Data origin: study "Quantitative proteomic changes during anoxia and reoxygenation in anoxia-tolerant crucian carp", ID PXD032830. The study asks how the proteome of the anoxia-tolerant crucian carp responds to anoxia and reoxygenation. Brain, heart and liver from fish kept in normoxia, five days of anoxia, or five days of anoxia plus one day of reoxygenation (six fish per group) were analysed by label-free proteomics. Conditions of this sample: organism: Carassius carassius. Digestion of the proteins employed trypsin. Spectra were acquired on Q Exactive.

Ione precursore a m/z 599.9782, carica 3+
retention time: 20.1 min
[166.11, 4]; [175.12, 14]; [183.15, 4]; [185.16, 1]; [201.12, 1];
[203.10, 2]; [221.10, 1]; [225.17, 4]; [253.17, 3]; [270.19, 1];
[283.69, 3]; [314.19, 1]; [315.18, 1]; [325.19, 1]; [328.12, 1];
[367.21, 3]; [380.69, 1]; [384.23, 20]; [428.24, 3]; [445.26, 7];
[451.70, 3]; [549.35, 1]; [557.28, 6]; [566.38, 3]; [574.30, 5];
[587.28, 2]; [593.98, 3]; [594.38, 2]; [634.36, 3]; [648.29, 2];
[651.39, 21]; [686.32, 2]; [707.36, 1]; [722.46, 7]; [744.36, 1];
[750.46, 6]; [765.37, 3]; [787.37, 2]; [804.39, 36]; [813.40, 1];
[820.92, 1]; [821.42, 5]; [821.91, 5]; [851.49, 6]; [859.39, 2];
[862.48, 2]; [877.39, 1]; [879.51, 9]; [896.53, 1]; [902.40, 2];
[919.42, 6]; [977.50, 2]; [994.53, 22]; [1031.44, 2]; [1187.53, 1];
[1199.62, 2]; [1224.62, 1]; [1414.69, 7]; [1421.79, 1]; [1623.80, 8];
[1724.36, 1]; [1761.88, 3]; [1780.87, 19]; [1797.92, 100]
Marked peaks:
y1: 175.12
y2++: 166.11
y3: 445.26
y4: 574.30
y6: 804.39
y7: 919.42
y12: 1414.69
y14++: 821.42
b2: 270.19
b3: 384.23
b5: 594.38
b6: 651.39
b7: 750.46
b8: 879.51
b9: 994.53
b11: 1224.62
b14: 1623.80
y2-NH3: 314.19
y3-NH3: 428.24
y4-NH3: 557.28
y5-NH3: 686.32
y6-NH3: 787.37
y7-NH3: 902.40
y7-NH3++: 451.70
y8-NH3: 1031.44
y10-NH3: 1187.53
b2-NH3: 253.17
b3-NH3: 367.21
b6-NH3: 634.36
b8-NH3: 862.48
b9-NH3: 977.50
a5: 566.38
a7: 722.46
parent-H2O+++: 593.98
parent: 1797.92
int(LNP): 325.19
Assignment: RLNPIGVEN(+0.98)TEENRR
Confidence: 0.99
Competing matches: n/a
Modified residues: deamidation on N9
Molecular formula: C73H124N26O27
Theoretical neutral mass: 1796.9129 Da
Residues whose order the peaks leave open: P4-I5, T10-E11